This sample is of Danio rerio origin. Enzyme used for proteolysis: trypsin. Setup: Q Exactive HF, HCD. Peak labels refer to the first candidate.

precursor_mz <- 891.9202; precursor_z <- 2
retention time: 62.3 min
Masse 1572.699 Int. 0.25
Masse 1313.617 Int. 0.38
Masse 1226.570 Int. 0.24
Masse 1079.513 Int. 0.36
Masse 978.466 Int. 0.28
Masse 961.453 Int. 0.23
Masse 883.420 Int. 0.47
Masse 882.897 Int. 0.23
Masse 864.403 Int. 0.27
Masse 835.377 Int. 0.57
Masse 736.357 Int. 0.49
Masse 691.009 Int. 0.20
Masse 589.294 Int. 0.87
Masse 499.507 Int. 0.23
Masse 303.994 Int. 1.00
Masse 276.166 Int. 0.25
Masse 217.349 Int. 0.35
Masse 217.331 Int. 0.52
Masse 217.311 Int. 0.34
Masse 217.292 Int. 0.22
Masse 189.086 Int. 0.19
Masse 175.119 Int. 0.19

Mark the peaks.
175.119 y1, 276.166 y2, 589.294 y5, 736.357 y6, 978.466 y8, 1079.513 y9, 1226.570 y10, 1313.617 y11, 1572.699 y14, 835.377 y15²⁺, 961.453 y8-NH3, 883.420 precursor-NH3²⁺

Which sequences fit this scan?
LPDGSSFTNQFPSETR, probability 99%